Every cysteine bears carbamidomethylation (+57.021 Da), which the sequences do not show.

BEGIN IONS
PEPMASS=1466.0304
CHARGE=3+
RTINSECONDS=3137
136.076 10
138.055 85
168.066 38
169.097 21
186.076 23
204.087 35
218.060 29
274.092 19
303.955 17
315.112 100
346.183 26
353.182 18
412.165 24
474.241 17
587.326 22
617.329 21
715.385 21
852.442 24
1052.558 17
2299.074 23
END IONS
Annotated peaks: [(346.183, "y3 +GNR"), (474.241, "y4 +Q"), (587.326, "y5 +L"), (715.385, "y6 +Q"), (852.442, "y7 +H"), (1052.558, "y9 +SL"), (2299.074, "y20"), (218.060, "b2 +CG"), (315.112, "b3 +P"), (412.165, "b4 +P"), (169.097, "internal PA"), (353.182, "internal PSPA"), (617.329, "internal PPPPID"), (136.076, "imm(Y)")]
Assignment: CGPPPPIDNGDITTFPSPAYPPGSTVEYQCQSLHQLQGNR
Estimated confidence: strong, 90%
Next best: none
Elemental formula: C191H287N53O63S2
Monoisotopic mass: 4395.0325 Da
Explained intensity: 63%

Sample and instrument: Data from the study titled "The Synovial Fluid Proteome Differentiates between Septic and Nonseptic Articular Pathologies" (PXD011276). The sample comes from Equus caballus. Sample conditions: material: synovial fluid; health: healthy; collection: post mortem, abattoir; extract: ProteoMiner low-abundance protein enrichment, on-bead tryptic digest. Proteolytic enzyme: trypsin. Spectra were acquired on Q Exactive.